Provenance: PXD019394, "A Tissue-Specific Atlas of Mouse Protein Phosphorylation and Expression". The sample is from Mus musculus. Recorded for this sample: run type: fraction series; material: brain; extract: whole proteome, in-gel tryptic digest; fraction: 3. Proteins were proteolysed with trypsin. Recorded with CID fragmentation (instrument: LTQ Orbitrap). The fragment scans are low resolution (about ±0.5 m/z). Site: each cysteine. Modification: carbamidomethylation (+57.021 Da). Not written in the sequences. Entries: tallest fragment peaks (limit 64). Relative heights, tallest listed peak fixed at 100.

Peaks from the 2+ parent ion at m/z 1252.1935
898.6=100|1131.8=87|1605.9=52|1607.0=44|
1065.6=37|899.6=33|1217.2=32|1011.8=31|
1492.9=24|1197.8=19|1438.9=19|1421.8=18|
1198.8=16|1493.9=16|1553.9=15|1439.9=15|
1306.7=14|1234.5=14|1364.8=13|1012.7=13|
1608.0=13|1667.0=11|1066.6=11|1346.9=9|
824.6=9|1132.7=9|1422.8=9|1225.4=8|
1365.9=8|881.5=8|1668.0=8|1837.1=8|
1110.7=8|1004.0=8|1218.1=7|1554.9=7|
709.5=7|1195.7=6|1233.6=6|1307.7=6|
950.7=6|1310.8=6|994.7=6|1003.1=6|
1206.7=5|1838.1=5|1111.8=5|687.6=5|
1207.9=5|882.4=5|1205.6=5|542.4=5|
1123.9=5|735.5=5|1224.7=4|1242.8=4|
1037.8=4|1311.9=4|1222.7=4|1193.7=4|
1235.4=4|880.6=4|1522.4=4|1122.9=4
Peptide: LKPCPAGIIDQLSVIPNSNEPLK (high, 90%)
Modifications: only the fixed ones | Monoisotopic mass: 2502.3516 Da | Intensity explained: 76% | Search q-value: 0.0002 | Order not shown by the fragments: P3-C4, P5-A6, G7-I8, P16-N17, S18-K23
Interpreted peaks: 687.6 (y6); 880.6 (y8-H2O); 898.6 (y8); 899.6 (y8 13C); 950.7 (b9); 1003.1 (y19++); 1011.8 (y9); 1012.7 (y9 13C); 1037.8 (a10); 1065.6 (b10); 1066.6 (b10 13C); 1110.7 (y10); 1111.8 (y10 13C); 1131.8 (y21++); 1193.7 (b11); 1195.7 (y22++); 1197.8 (y11); 1198.8 (y11 13C); 1306.7 (b12); 1307.7 (b12 13C); 1310.8 (y12); 1311.9 (y12 13C); 1421.8 (y13-NH3); 1422.8 (y13-NH3 13C); 1438.9 (y13); 1439.9 (y13 13C); 1492.9 (b14); 1493.9 (b14 13C); 1553.9 (y14); 1554.9 (y14 13C); 1605.9 (b15); 1607.0 (b15 13C); 1667.0 (y15); 1668.0 (y15 13C); 1837.1 (y17); 1838.1 (y17 13C)